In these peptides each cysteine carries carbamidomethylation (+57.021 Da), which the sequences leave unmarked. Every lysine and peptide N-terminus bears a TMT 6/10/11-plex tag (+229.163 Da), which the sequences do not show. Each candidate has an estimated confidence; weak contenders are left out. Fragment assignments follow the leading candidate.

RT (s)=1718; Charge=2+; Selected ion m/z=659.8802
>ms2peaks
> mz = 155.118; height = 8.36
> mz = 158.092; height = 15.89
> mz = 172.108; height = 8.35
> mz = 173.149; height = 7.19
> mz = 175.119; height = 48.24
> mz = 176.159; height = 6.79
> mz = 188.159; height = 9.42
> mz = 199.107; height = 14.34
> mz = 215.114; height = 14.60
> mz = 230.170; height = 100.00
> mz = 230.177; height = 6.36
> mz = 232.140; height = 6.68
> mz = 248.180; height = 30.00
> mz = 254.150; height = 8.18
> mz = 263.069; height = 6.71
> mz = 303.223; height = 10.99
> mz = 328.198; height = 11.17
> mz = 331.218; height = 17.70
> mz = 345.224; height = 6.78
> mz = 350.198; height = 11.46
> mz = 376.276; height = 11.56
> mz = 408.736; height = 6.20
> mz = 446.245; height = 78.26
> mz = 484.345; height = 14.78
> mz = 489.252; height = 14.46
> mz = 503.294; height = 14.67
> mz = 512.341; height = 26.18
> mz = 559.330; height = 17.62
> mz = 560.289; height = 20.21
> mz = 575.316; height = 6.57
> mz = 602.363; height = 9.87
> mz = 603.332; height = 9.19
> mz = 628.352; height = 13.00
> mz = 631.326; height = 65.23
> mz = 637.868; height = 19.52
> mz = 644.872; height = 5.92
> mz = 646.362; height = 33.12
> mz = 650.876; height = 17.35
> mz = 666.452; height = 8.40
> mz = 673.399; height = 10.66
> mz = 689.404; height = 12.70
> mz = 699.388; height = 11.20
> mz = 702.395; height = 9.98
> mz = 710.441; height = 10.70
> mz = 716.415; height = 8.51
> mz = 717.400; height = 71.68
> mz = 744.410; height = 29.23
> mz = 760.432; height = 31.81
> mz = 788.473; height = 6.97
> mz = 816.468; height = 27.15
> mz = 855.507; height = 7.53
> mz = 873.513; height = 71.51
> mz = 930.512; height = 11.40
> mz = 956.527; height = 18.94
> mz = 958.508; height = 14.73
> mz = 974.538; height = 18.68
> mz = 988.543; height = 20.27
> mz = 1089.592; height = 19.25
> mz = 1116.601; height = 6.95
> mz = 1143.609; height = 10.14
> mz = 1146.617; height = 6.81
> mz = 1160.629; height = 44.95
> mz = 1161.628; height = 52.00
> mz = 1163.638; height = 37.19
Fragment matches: 158.09 y1-NH3 | 175.12 y1 | 215.11 y2-NH3 | 230.17 cleaved tag | 232.14 y2 | 303.22 a1 | 328.20 y3-NH3 | 331.22 b1 | 345.22 y3 | 446.25 b2 | 503.29 y5 | 559.33 b3 | 602.36 y6 | 628.35 b4-H2O | 646.36 b4 | 650.88 p-H2O++ | 673.40 y7 | 689.40 a5 | 699.39 b5-H2O | 717.40 b5 | 760.43 y8 | 788.47 a6 | 816.47 b6 | 855.51 y9-H2O | 873.51 y9 | 956.53 b8-H2O | 974.54 b8 | 988.54 y10
First choice: TDISAVGTIGR, 99%
Mods: only the fixed ones | Formula: C53[13C]4H100N15[15N]O19 | Error: +0.2 ppm | Share of listed intensity explained: 55% | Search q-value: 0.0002 | Neutral mass: 1317.746 Da | Residues whose order the peaks leave open: G7-T8

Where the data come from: Origin (species): Rattus norvegicus. Sample conditions: material: whole brain. The enzyme used for digestion was trypsin. Spectra were acquired by HCD fragmentation; the instrument was Orbitrap Fusion.